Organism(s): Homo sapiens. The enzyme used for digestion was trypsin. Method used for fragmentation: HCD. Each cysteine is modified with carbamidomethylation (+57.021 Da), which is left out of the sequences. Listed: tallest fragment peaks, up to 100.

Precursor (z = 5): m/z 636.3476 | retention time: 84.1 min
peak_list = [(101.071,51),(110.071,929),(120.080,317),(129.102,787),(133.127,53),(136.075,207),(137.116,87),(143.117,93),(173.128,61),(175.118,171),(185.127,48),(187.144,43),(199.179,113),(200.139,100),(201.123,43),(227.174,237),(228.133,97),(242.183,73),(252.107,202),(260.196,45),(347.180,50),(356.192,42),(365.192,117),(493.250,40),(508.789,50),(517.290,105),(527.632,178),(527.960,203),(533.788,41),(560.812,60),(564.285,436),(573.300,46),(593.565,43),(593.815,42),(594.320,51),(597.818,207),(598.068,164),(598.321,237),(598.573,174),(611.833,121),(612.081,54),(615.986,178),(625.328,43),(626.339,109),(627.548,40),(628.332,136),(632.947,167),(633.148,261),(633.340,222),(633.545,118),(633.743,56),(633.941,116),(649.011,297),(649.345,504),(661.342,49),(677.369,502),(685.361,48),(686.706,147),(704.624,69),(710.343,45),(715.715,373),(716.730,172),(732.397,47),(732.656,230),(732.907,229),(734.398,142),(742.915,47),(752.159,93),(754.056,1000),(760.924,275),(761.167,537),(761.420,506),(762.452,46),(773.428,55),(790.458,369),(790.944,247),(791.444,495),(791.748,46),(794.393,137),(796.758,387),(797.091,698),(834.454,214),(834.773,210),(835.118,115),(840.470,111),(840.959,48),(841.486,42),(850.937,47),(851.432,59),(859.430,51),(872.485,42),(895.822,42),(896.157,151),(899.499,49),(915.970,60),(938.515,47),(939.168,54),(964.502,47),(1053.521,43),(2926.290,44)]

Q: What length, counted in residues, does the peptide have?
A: Number of residues: 27.

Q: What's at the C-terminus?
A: Arginine [R].

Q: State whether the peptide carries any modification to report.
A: No.

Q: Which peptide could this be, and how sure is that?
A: HNIQALLKDSIVQLCTARPERPMAFLR
Conf.: firm, 99%

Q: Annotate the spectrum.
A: 175.118 (y1) | 734.398 (y6) | 573.300 (y14³⁺) | 615.986 (y15³⁺) | 649.011 (y16³⁺) | 686.706 (y17³⁺) | 715.715 (y18³⁺) | 754.056 (y19³⁺) | 796.758 (y20³⁺) | 834.454 (y21³⁺) | 895.822 (y23³⁺) | 938.515 (y24³⁺) | 252.107 (b2) | 365.192 (b3) | 493.250 (b4) | 564.285 (b5) | 677.369 (b6) | 790.458 (b7) | 517.290 (b9²⁺) | 560.812 (b10²⁺) | 628.332 (y10-NH3²⁺) | 794.393 (y13-NH3²⁺) | 850.937 (y14-NH3²⁺) | 964.502 (y16-NH3²⁺) | 347.180 (b3-H2O) | 773.428 (b7-NH3) | 632.947 (precursor-NH3⁵⁺) | 173.128 (internal-SI-CO) | 185.127 (internal-AL) | 199.179 (internal-LL-CO) | 200.139 (internal-NI-CO) | 201.123 (internal-SI) | 227.174 (internal-LL) | 228.133 (internal-NI) | 242.183 (internal-LK) | 356.192 (internal-NIQ) | 101.071 (imm(Q)) | 110.071 (imm(H)) | 120.080 (imm(F)) | 633.148 (precursor-NH3⁵⁺ isotope) | 649.345 (y16³⁺ isotope) | 797.091 (y20³⁺ isotope) | 851.432 (y14-NH3²⁺ isotope)

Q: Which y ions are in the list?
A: y1, y6, y14, y15, y16, y17, y18, y19, y20, y21, y23 and y24.

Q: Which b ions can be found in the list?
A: b2, b3, b4, b5, b6, b7, b9 and b10.

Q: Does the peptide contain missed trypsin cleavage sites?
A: Uncut after K8; total 1.

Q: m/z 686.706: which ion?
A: It is y17³⁺ at m/z 686.706: the last 17 residues (IVQLCTARPERPMAFLR), charge 3+.